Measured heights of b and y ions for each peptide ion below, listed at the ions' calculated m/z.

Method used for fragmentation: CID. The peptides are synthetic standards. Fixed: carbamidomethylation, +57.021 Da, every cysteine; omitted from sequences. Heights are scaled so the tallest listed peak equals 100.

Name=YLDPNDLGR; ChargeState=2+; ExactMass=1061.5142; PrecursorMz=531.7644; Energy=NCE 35
m/z	norm. int.	assignment
175.119	1	y1
232.140	2	y2
277.155	28	b2
287.651	1	y5 2+
336.177	2	y6 2+
345.224	5	y3
392.182	38	b3
393.691	21	y7 2+
450.233	1	y8 2+
460.251	1	y4
489.234	1	b4
574.294	1	y5
603.277	1	b5
671.347	58	y6
718.304	3	b6
786.374	100	y7
831.388	2	b7
888.410	1	b8
899.458	3	y8

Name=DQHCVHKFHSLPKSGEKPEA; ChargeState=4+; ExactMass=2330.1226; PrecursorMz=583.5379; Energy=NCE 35
m/z	norm. int.	assignment
191.079	1	b3 2+
219.098	2	y2
244.093	8	b2
259.775	1	b6 3+
271.095	1	b4 2+
287.148	2	y5 2+
316.150	12	y3
351.496	1	b8 3+
359.174	6	y7 2+
381.152	4	b3
381.540	4	y11 3+
389.158	2	b6 2+
397.182	4	b9 3+
423.222	5	y8 2+
426.193	5	b10 3+
427.226	5	y12 3+
444.245	6	y4
453.206	12	b7 2+
471.748	22	y9 2+
476.249	5	y13 3+
496.238	9	b12 3+
518.947	23	y14 3+
526.740	11	b8 2+
528.290	8	y10 2+
538.937	73	b13 3+
571.806	45	y11 2+
573.288	19	y5
595.270	5	b9 2+
597.656	5	y16 3+
629.969	7	b16 3+
630.309	20	y6
638.786	19	b10 2+
640.251	14	b5
640.336	14	y12 2+
651.000	19	y17 3+
695.328	44	b11 2+
696.686	100	y18 3+
713.870	23	y13 2+
717.341	36	y7
739.372	7	y19 3+
743.854	9	b12 2+
748.032	13	b19 3+
777.310	15	b6
777.917	15	y14 2+
807.902	19	b13 2+
845.436	3	y8
846.447	2	y15 2+
851.418	8	b14 2+
895.981	1	y16 2+
905.405	2	b7
942.489	7	y9
944.450	1	b16 2+
975.996	1	y17 2+
1052.473	1	b8
1055.573	1	y10
1142.605	1	y11
1389.648	1	b11

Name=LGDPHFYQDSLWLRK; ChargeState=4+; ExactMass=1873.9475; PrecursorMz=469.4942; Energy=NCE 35
m/z	norm. int.	assignment
147.113	1	y1
152.111	1	y2 2+
171.113	1	b2
201.464	1	y4 3+
239.159	1	y5 3+
260.629	1	b5 2+
268.169	1	y6 3+
286.140	13	b3
301.692	1	y4 2+
303.214	1	y2
306.512	1	y7 3+
334.164	1	b6 2+
349.198	1	y8 3+
358.234	1	y5 2+
383.193	1	b4
401.750	2	y6 2+
415.695	1	b7 2+
416.298	1	y3
452.575	1	y10 3+
459.264	1	y7 2+
479.725	1	b8 2+
520.251	1	b5
523.293	1	y8 2+
530.612	100	y12 3+
537.238	1	b9 2+
568.955	4	y13 3+
576.955	1	b14 3+
580.754	1	b10 2+
587.962	17	y14 3+
602.377	1	y4
604.825	1	y9 2+
637.296	1	b11 2+
667.320	1	b6
678.359	3	y10 2+
715.461	1	y5
730.336	1	b12 2+
746.888	1	y11 2+
786.878	1	b13 2+
795.415	1	y12 2+
802.493	1	y6
830.383	1	b7
852.928	1	y13 2+
881.439	1	y14 2+
917.520	1	y7
1045.579	1	y8
1160.501	1	b10

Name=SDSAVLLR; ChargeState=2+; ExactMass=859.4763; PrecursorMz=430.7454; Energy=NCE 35
m/z	norm. int.	assignment
175.119	21	y1
203.066	37	b2
250.681	1	y4 2+
286.200	1	y5 2+
288.203	33	y2
290.098	11	b3
329.716	9	y6 2+
361.135	18	b4
387.229	2	y7 2+
401.287	100	y3
460.204	42	b5
500.355	89	y4
571.393	23	y5
573.288	24	b6
658.425	88	y6
686.372	14	b7
773.452	1	y7

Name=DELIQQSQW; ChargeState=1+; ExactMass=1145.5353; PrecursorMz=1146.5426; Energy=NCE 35
m/z	norm. int.	assignment
333.156	1	y2
358.161	13	b3
420.188	3	y3
471.245	20	b4
548.246	20	y4
599.304	14	b5
676.305	41	y5
727.362	44	b6
789.389	16	y6
814.394	61	b7
902.473	15	y7
942.453	100	b8
1031.516	1	y8

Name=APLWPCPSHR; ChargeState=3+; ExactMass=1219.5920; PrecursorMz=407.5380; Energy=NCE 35
m/z	norm. int.	assignment
156.593	2	y2 2+
169.097	13	b2
175.119	12	y1
200.109	3	y3 2+
248.635	12	y4 2+
282.181	12	b3
312.178	14	y2
328.650	7	y5 2+
377.177	100	y6 2+
399.210	62	y3
468.261	31	b4
470.216	35	y7 2+
496.263	66	y4
523.747	8	b9 2+
526.758	42	y8 2+
565.313	5	b5
575.285	18	y9 2+
656.293	2	y5
725.344	9	b6
753.346	16	y6

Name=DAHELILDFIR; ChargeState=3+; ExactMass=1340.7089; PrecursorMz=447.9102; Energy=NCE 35
m/z	norm. int.	assignment
175.119	2	y1
187.071	1	b2
218.139	2	y3 2+
227.090	1	b4 2+
275.653	11	y4 2+
283.632	1	b5 2+
288.203	13	y2
324.130	1	b3
332.195	77	y5 2+
340.174	24	b6 2+
388.737	4	y6 2+
396.716	71	b7 2+
435.271	35	y3
453.173	1	b4
454.230	2	b8 2+
509.800	1	y8 2+
527.764	11	b9 2+
550.298	100	y4
566.257	21	b5
578.330	1	y9 2+
584.306	3	b10 2+
663.382	38	y5
679.341	83	b6
776.466	1	y6
792.425	8	b7
889.551	1	y7
907.452	3	b8
1054.520	1	b9

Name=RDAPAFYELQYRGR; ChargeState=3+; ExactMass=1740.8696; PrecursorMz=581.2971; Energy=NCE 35
m/z	norm. int.	assignment
172.090	1	b3 2+
175.119	4	y1
194.624	1	y3 2+
220.616	1	b4 2+
232.140	8	y2
256.135	1	b5 2+
272.135	12	b2
276.156	3	y4 2+
329.669	1	b6 2+
340.185	2	y5 2+
343.172	4	b3
388.242	7	y3
396.727	67	y6 2+
411.201	3	b7 2+
440.225	3	b4
461.249	4	y7 2+
475.722	4	b8 2+
511.262	23	b5
532.264	2	b9 2+
542.780	6	y8 2+
551.305	6	y4
596.293	1	b10 2+
616.315	6	y9 2+
658.331	59	b6
677.825	1	b11 2+
679.363	8	y5
700.359	40	y11 2+
735.878	100	y12 2+
755.875	15	b12 2+
784.386	24	b13 2+
792.448	8	y6
793.392	73	y13 2+
821.394	18	b7
921.490	2	y7
950.437	50	b8
1063.521	5	b9
1084.553	1	y8
1191.579	2	b10
1231.622	1	y9
1302.659	1	y10
1354.643	1	b11
1585.776	1	y13

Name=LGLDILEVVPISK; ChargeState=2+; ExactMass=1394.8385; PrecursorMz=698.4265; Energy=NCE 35
m/z	norm. int.	assignment
234.145	5	y2
284.197	2	b3
347.229	1	y3
399.224	16	b4
442.776	1	y8 2+
444.282	100	y4
499.318	1	y9 2+
512.308	23	b5
543.350	42	y5
613.374	3	y11 2+
625.392	23	b6
642.419	29	y6
754.435	13	b7
771.461	57	y7
853.503	29	b8
884.545	71	y8
952.571	72	b9
997.629	12	y9
1049.624	1	b10
1112.656	11	y10
1162.708	6	b11
1225.740	1	y11
1249.740	4	b12
1282.762	2	y12

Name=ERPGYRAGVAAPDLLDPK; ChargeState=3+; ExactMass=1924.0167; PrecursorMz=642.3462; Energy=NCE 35
m/z	norm. int.	assignment
180.100	1	y3 2+
244.166	10	y2
286.151	1	b2
293.184	1	y5 2+
302.148	1	b5 2+
359.193	1	y3
380.198	1	b6 2+
383.204	1	b3
399.224	1	y7 2+
415.717	1	b7 2+
434.742	1	y8 2+
440.225	1	b4
444.228	1	b8 2+
470.261	1	y9 2+
472.277	1	y4
493.762	1	b9 2+
519.795	1	y10 2+
529.281	1	b10 2+
548.306	1	y11 2+
564.799	1	b11 2+
583.824	1	y12 2+
585.361	2	y5
603.289	1	b5
613.325	1	b12 2+
661.875	1	y13 2+
670.839	9	b13 2+
700.388	1	y6
727.381	1	b14 2+
743.407	1	y14 2+
759.390	1	b6
771.917	1	y15 2+
783.923	2	b15 2+
797.440	1	y7
820.444	2	y16 2+
830.427	1	b7
841.436	100	b16 2+
868.477	1	y8
887.448	1	b8
889.963	1	b17 2+
898.494	1	y17 2+
939.515	1	y9
986.517	1	b9
1038.583	1	y10
1057.554	1	b10
1128.591	1	b11
1166.642	1	y12